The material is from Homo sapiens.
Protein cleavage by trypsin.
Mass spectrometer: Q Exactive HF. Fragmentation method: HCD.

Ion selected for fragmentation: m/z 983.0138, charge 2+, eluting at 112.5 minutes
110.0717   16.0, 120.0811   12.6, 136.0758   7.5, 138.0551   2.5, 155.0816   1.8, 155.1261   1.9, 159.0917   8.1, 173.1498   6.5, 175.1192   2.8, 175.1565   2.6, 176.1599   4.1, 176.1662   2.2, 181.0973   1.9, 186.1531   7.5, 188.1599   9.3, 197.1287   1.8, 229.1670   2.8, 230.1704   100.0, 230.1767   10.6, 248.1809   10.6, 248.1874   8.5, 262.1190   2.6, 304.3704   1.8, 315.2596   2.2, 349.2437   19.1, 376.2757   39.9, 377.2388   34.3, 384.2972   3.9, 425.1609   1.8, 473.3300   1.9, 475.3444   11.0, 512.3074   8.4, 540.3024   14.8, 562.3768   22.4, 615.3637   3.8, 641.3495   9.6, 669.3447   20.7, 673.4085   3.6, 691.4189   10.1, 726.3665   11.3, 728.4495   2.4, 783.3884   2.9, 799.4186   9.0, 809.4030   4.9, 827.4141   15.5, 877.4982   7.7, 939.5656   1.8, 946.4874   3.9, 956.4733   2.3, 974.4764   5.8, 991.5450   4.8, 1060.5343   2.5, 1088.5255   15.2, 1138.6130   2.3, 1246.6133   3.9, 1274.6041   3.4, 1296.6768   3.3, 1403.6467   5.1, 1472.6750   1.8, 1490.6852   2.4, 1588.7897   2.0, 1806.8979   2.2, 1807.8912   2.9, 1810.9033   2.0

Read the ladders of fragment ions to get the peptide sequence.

The precursor m/z of 983.0138 at charge 2+ translates to a neutral mass of 1964.013 Da.

The y series goes from the C-terminus, and its starting value is water plus a proton (19.018):
y1 376.2757: +357.2579 = K(+229.16)
y2 475.3444: +99.0687 = V
y3 562.3768: +87.0324 = S
y4 691.4189: +129.0421 = E
y5 877.4982: +186.0793 = W
y6 991.5450: +114.0468 = N
y7 1138.6130: +147.0680 = F
y9 1296.6768: +158.0638 = a gap (could be A + S, or G + T, in either order)
y11 1588.7897: +292.1129 = a gap (could be E + Y, in either order)
From the final y ion to the full peptide (MH+): 376.23 = F with the terminal +229.16

b ions in order from the N-terminus, measured from a proton (1.007):
b1 377.2388: +376.2315 = F with the terminal +229.16
b2 540.3024: +163.0636 = Y
b3 669.3447: +129.0423 = E
b4 726.3665: +57.0218 = G
b5 827.4141: +101.0476 = T
b6 974.4764: +147.0623 = F
b7 1088.5255: +114.0491 = N
b8 1274.6041: +186.0786 = W
b9 1403.6467: +129.0426 = E
b10 1490.6852: +87.0385 = S
How far from the last b ion to MH+ minus water? 456.32 = a gap (could be K(+229.16) + V, in either order)

The matched peptide is (tmt)-FYEGTFNWESVK(tmt), calculated mass 1964.009 Da.

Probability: 99%
Fragment ions: 376.28 y1 | 475.34 y2 | 562.38 y3 | 691.42 y4 | 877.50 y5 | 991.55 y6 | 1138.61 y7 | 1296.68 y9 | 1588.79 y11 | 377.24 b1 | 540.30 b2 | 669.34 b3 | 726.37 b4 | 827.41 b5 | 974.48 b6 | 1088.53 b7 | 1274.60 b8 | 1403.65 b9 | 1490.69 b10 | 673.41 y4-H2O | 809.40 b5-H2O | 956.47 b6-H2O | 1472.68 b10-H2O | 349.24 a1 | 512.31 a2 | 641.35 a3 | 799.42 a5 | 946.49 a6 | 1060.53 a7 | 1246.61 a8 | 262.12 int FN | 120.08 immonium F | 136.08 immonium Y | 159.09 immonium W | 230.17 cleaved tag